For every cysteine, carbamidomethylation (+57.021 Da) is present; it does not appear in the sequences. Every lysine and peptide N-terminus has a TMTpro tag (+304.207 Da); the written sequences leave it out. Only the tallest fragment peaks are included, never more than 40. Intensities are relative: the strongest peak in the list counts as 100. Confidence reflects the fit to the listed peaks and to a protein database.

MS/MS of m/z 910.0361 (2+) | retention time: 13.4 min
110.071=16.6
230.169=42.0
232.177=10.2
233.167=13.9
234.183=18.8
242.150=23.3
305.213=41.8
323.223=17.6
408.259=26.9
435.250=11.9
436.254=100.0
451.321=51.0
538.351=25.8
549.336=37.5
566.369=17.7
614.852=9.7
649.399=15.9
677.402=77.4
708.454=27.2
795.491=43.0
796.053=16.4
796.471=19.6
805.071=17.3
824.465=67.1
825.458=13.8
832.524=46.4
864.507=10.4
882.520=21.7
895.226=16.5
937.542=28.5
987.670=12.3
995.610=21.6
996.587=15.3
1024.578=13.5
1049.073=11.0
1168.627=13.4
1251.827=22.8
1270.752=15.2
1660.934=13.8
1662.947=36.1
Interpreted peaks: [(451.321, "y1"), (538.351, "y2"), (708.454, "y4"), (795.491, "y5"), (882.520, "y6"), (995.610, "y7"), (1270.752, "y9"), (436.254, "b1"), (549.336, "b2"), (677.402, "b3"), (824.465, "b4"), (937.542, "b5"), (1024.578, "b6"), (1168.627, "b8"), (864.507, "y6-H2O"), (408.259, "a1"), (649.399, "a3"), (796.471, "a4"), (996.587, "a6"), (242.150, "internal LQ"), (305.213, "intact tag")]
Interpretation: MLQFISSGLSK (confidence 99%)
Chemical formula: C70[13C]14H141N15[15N]4O22S
Calculated monoisotopic mass: 1818.0570 Da
Matched intensity: 66%
Species: Homo sapiens

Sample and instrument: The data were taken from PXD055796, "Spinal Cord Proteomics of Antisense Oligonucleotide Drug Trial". Taxonomy: Homo sapiens. Recorded for this sample: run type: fraction series; material: spinal cord tissue; extract: high-pH reversed-phase peptide fraction; fraction: 56. The proteins underwent trypsin digestion. The peptide ions were fragmented by HCD; the mass spectrometer was Orbitrap Astral.